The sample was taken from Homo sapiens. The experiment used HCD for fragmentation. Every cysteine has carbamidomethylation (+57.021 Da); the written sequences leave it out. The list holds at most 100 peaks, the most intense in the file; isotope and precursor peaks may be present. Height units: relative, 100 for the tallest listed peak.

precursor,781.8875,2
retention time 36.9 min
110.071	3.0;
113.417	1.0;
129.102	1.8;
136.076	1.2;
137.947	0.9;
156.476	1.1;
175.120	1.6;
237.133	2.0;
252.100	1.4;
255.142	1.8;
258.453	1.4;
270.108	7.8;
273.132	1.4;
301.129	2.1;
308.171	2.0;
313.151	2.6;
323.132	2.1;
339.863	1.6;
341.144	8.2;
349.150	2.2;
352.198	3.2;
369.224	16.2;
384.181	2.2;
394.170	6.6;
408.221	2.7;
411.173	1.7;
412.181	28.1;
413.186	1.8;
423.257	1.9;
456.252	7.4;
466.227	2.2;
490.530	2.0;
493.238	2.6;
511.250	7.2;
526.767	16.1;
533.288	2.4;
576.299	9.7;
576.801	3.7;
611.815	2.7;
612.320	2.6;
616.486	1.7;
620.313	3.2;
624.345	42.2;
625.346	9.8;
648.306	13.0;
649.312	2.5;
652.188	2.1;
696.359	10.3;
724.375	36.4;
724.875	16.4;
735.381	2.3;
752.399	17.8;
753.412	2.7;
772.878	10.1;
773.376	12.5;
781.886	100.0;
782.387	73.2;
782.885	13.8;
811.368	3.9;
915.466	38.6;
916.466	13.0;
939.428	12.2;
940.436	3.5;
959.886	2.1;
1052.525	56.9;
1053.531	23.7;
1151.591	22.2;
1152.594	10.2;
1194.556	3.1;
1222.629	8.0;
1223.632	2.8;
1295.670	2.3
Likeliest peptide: N[Deamidated]GPAAVHYQPASPPR - firm, 99%
Modifications: deamidation on N1 | Theoretical neutral mass: 1561.7637 Da | Precursor mass error: -2.1 ppm | Protein match: Protein N-terminal glutamine amidohydrolase (NTAQ1, Q96HA8) | Protein positions: 4-18 | Taxon: Homo sapiens | Residues the ladder does not order: G2-P3, P10-A11
Peaks accounted for: precursor++ = 781.886, precursor++ isotope = 782.387, y9+ = 1052.525, y6+ = 624.345, y8+ = 915.466, y14++ = 724.375, b5+ = 412.181, y9+ isotope = 1053.531, y10+ = 1151.591, y7+ = 752.399, y14++ isotope = 724.875, y3+ = 369.224, y9++ = 526.767, precursor++ 2nd isotope = 782.885, y8+ isotope = 916.466, b7+ = 648.306, precursor-NH3++ = 773.376, b9+ = 939.428, y10+ isotope = 1152.594, precursor-H2O++ = 772.878, y6+ isotope = 625.346, y10++ = 576.299, b4+ = 341.144, y11+ = 1222.629, b3+ = 270.108, y4+ = 456.252, b6+ = 511.250, b5-H2O+ = 394.170, b8+ = 811.368, y10++ isotope = 576.801, b9+ isotope = 940.436, a7+ = 620.313, y3-NH3+ = 352.198, b12+ = 1194.556, immonium H = 110.071, y11+ isotope = 1223.632, y11++ = 611.815, b6-H2O+ = 493.238, y11++ isotope = 612.320, a4+ = 313.151, b7+ isotope = 649.312, y7-NH3+ = 735.381, HY internal = 301.129, b4-H2O+ = 323.132, VH internal = 237.133, AVH internal = 308.171, y2-NH3+ = 255.142, b5+ isotope = 413.186, y1+ = 175.120, HY-CO internal = 273.132, b3-H2O+ = 252.100, immonium Y = 136.076